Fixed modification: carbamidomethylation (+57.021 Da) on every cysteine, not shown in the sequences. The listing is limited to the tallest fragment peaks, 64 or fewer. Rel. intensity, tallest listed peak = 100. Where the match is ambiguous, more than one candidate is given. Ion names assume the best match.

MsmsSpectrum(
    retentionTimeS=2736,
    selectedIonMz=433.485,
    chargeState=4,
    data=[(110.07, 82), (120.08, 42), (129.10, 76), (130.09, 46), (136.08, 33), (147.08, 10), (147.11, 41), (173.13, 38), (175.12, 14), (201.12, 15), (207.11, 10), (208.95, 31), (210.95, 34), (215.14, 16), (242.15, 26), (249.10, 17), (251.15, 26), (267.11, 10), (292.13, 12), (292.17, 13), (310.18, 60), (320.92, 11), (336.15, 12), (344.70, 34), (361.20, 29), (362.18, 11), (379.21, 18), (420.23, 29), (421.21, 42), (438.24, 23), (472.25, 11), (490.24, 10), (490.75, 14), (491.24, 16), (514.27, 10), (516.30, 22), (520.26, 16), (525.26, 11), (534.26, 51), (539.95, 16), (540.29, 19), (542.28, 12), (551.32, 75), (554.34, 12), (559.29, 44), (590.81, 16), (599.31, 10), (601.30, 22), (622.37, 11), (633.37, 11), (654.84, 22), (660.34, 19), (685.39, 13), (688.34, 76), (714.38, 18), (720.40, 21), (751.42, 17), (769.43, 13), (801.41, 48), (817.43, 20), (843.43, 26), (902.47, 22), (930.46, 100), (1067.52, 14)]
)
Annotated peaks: 147.11: y1 +K; 310.18: y2 +Y; 438.24: y3 +Q; 551.32: y4 +L; 344.70: y5^2 +H; 817.43: y6 +E; 539.95: y13^3; 201.12: b2 +IS; 801.41: b7; 590.81: b10^2 +LEH; 129.10: y1-18; 130.09: y1-17; 292.17: y2-18; 147.08: y2-17^2; 420.23: y3-18; 421.21: y3-17; 173.13: a2; 379.21: int(HLQ); 472.25: int(SLRN(deam)); 514.27: int(LRN(deam)E); 542.28: int(HLQY); 110.07: H immonium; 136.08: Y immonium; 540.29: y13^3 iso1
Candidate: ISSLRN(deam)ELEHLQYK
ID confidence: secure, 99%
Share of listed intensity explained: 46%
Cleavages seen: 9 of 13
From protein: BBSome complex member BBS7 (BBS7, Q8IWZ6)
Residues: 342-355

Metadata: The sample was prepared from Homo sapiens. The protease here was trypsin. The fragmentation method was HCD.